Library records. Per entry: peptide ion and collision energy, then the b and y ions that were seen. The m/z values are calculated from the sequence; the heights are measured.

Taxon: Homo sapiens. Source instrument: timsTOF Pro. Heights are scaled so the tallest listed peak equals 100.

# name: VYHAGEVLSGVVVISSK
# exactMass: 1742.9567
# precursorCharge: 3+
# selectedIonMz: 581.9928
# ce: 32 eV
MZ=321.177|INT=46 y3+
MZ=400.198|INT=50 b3+
MZ=434.261|INT=55 y4+
MZ=438.263|INT=39 y9++
MZ=471.235|INT=80 b4+
MZ=528.257|INT=45 b5+
MZ=533.329|INT=37 y5+
MZ=606.325|INT=35 b12++
MZ=632.398|INT=100 y6+
MZ=657.299|INT=47 b6+
MZ=756.367|INT=86 b7+
MZ=788.488|INT=47 y8+
MZ=869.452|INT=23 b8+
MZ=875.520|INT=56 y9+
MZ=1112.573|INT=35 b11+
//

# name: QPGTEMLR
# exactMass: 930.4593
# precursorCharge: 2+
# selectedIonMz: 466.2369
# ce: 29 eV
MZ=419.243|INT=46 y3+
MZ=548.286|INT=37 y4+
MZ=649.334|INT=61 y5+
MZ=706.355|INT=100 y6+
MZ=757.355|INT=46 b7+
MZ=803.408|INT=58 y7+
//

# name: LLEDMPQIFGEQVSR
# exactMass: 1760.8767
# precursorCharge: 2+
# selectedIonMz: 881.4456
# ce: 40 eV
MZ=262.151|INT=96 y2+
MZ=356.218|INT=77 b3+
MZ=471.245|INT=78 b4+
MZ=489.278|INT=66 y4+
MZ=602.285|INT=72 b5+
MZ=675.342|INT=100 y6+
MZ=822.410|INT=69 y7+
MZ=827.397|INT=56 b7+
MZ=935.495|INT=49 y8+
MZ=1063.553|INT=59 y9+
MZ=1087.549|INT=67 b9+
MZ=1160.606|INT=91 y10+
MZ=1406.673|INT=70 y12+
MZ=1535.716|INT=30 y13+
//

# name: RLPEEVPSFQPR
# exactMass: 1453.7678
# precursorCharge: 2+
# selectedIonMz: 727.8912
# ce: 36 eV
MZ=625.330|INT=79 b5+
MZ=724.399|INT=100 b6+
MZ=731.383|INT=83 y6+
MZ=830.452|INT=69 y7+
MZ=908.484|INT=45 b8+
MZ=959.495|INT=49 y8+
MZ=1183.611|INT=34 b10+
MZ=1185.590|INT=47 y10+
MZ=1298.674|INT=58 y11+
//

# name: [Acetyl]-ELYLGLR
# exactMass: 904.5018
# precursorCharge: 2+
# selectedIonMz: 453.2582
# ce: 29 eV
MZ=285.145|INT=37 b2+
MZ=345.224|INT=39 y3+
MZ=458.309|INT=62 y4+
MZ=621.372|INT=100 y5+
MZ=731.397|INT=23 b6+
//

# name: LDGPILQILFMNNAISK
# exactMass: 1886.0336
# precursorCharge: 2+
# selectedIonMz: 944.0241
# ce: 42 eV
MZ=234.145|INT=100 y2+
MZ=383.193|INT=28 b4+
MZ=418.266|INT=38 y4+
MZ=496.277|INT=29 b5+
MZ=609.361|INT=6 b6+
MZ=646.352|INT=32 y6+
MZ=737.419|INT=40 b7+
MZ=777.392|INT=19 y7+
MZ=850.503|INT=52 b8+
MZ=924.461|INT=38 y8+
MZ=963.587|INT=32 b9+
MZ=1037.545|INT=52 y9+
MZ=1110.656|INT=21 b10+
MZ=1150.629|INT=14 y10+
MZ=1278.688|INT=16 y11+
MZ=1355.739|INT=12 b12+
MZ=1391.771|INT=21 y12+
//

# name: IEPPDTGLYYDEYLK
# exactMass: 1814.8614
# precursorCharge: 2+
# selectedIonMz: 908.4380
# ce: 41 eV
MZ=243.134|INT=100 b2+
MZ=552.303|INT=90 y4+
MZ=830.393|INT=90 y6+
MZ=986.483|INT=44 b9+
MZ=993.456|INT=59 y7+
MZ=1106.540|INT=29 y8+
MZ=1264.610|INT=42 y10+
MZ=1476.689|INT=43 y12+
MZ=1573.742|INT=18 y13+
//

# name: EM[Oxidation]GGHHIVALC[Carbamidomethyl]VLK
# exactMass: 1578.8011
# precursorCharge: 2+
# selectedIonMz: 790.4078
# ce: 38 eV
MZ=260.197|INT=79 y2+
MZ=528.187|INT=33 b5+
MZ=665.246|INT=37 b6+
MZ=703.417|INT=42 y6+
MZ=778.330|INT=100 b7+
MZ=802.486|INT=56 y7+
MZ=1221.550|INT=29 b11+
//

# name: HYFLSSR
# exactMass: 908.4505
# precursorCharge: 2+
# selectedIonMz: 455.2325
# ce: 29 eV
MZ=301.130|INT=30 b2+
MZ=448.198|INT=37 b3+
MZ=462.267|INT=37 y4+
MZ=609.336|INT=100 y5+
MZ=772.399|INT=82 y6+
//

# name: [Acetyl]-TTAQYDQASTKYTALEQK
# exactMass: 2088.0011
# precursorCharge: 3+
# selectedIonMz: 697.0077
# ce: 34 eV
MZ=490.774|INT=100 y8++
MZ=607.272|INT=47 b5+
MZ=751.344|INT=33 b13++
MZ=850.358|INT=30 b7+
MZ=980.541|INT=19 y8+
MZ=1008.427|INT=72 b9+
MZ=1109.475|INT=23 b10+
//